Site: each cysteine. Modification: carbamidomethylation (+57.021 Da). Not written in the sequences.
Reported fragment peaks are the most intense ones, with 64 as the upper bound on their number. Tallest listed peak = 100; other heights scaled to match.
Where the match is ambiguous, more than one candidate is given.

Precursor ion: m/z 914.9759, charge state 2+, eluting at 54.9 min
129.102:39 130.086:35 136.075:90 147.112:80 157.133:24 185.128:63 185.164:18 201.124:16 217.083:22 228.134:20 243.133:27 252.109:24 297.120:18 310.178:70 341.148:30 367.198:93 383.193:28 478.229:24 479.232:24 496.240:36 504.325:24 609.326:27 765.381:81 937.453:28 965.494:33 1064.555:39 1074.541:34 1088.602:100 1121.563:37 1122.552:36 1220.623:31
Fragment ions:
y1	147.112
y2	310.178
y3	367.198
y4	496.240
y5	609.326
y8	965.494
y9	1064.555
b2	185.128
b7	765.381
b10	1121.563
b11	1220.623
y1-18	129.102
y1-17	130.086
y4-18	478.229
b4-18	383.193
a2	157.133
internal SE	217.083
internal LN	228.134
internal EL	243.133
internal NH	252.109
Y immonium	136.075
Ranking:
* LASELNHVQEVLEGYK: 99%
Modifications: none
Formula: C81H129N21O27
Theoretical neutral mass: 1827.9367 Da
Precursor mass error: +0.3 ppm
Explained intensity: 74%
Bonds covered: 9 of 15
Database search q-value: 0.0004
Precursor neutral mass: 1827.937 Da
Stretches of unproven order: L1-A2, S3-H7, Q9-E10

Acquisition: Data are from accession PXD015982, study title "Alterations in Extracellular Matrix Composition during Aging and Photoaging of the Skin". Origin (species): Homo sapiens. The sample: material: skin, inner arm (sun-protected). Proteins were subjected to digestion with trypsin. Spectra were acquired on LTQ Orbitrap Velos.